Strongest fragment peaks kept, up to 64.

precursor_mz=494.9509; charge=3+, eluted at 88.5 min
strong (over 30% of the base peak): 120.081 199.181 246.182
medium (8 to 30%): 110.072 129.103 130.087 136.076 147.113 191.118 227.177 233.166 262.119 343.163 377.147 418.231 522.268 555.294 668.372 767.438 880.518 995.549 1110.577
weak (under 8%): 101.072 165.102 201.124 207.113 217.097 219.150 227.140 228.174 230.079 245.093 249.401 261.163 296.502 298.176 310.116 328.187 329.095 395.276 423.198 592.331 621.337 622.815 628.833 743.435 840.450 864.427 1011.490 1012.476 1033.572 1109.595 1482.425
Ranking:
#1 LLFNDLVLHGDVK (0.99)
Mods: none
Elemental formula: C69H111N17O19
Calculated mass: 1481.8242 Da
Cleavages seen: 10 of 12
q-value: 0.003
Protein match: Fer-1-like protein 6 (FER1L6, Q2WGJ9)
Position in protein: 877-889
Precursor neutral mass: 1481.831 Da
Fragment matches: 110.072 = imm H, 120.081 = imm F, 129.103 = y1-H2O, 130.087 = y1-NH3, 147.113 = y1, 199.181 = a2, 227.177 = b2, 230.079 = internal-ND, 246.182 = y2, 262.119 = internal-FN, 310.116 = internal-HGD, 328.187 = internal-DLV, 343.163 = internal-NDL, 377.147 = internal-FND, 418.231 = y4, 423.198 = internal-LHGD, 555.294 = y5, 628.833 = y11(2+), 668.372 = y6, 767.438 = y7, 880.518 = y8, 995.549 = y9, 1109.595 = y10

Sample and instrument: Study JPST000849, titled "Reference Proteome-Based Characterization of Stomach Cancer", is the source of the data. Sample origin: Homo sapiens. Sample details: strain: SNU-16; material: cells; health: stomach cancer; fraction: fraction 6. The protease here was trypsin. Acquired on Q Exactive with HCD.